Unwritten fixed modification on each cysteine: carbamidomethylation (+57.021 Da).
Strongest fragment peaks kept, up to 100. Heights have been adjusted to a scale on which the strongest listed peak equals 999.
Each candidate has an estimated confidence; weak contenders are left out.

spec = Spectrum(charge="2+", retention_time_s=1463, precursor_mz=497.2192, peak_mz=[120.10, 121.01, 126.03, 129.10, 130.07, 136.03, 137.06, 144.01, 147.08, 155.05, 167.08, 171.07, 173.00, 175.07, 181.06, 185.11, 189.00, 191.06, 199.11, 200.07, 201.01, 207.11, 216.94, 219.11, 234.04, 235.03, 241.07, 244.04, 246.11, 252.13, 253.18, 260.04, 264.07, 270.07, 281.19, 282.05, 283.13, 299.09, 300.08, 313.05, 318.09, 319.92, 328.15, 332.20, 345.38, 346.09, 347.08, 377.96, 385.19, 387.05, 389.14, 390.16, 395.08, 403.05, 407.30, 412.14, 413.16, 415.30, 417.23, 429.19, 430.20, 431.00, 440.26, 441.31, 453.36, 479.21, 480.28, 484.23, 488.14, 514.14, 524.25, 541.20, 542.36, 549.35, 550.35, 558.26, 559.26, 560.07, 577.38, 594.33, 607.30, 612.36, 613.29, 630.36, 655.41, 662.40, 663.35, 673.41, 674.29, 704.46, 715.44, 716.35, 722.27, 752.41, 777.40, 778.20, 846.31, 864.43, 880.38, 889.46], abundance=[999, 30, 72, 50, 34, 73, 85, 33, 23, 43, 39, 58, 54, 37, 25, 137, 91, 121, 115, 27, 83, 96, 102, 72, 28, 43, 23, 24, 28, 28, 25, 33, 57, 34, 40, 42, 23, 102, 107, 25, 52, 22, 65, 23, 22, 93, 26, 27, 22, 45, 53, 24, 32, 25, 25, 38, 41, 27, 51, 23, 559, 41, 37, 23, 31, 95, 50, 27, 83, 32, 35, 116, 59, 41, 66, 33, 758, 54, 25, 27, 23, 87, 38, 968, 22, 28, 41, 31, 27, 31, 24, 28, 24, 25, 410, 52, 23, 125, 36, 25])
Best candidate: ESFAEMNR[+10.0083]
Estimated confidence: 0.99
Order not fixed by the main ion series: none
Peaks accounted for:
* 120.10 = imm. F
* 630.36 = y5+
* 559.26 = y4+
* 430.20 = y3+
* 777.40 = y6+
* 185.11 = y1+
* 864.43 = y7+
* 541.20 = y4-H2O+
* 199.11 = b2-H2O+
* 216.94 = b2+
* 299.09 = y2+
* 346.09 = b3-H2O+
* 189.00 = a2+
* 612.36 = y5-H2O+
* 488.14 = precursor-H2O++
* 560.07 = y4+ isotope
* 778.20 = y6+ isotope
* 417.23 = b4-H2O+
* 413.16 = y3-NH3+
* 281.19 = y2-H2O+
* 167.08 = y1-H2O+

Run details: In terms of species, the sample is from Homo sapiens. Sample conditions: strain: HEK293 Flp-In T-REx; material: whole cell lysate; medium: SILAC DMEM high glucose with 10% dialyzed FBS; time: 72 h after siRNA transfection; silac mix: TRABD siRNA versus non-targeting siRNA. The digestion used trypsin. Run on Orbitrap Ascend, fragmented with HCD. Fragment tolerance: 0.5 m/z.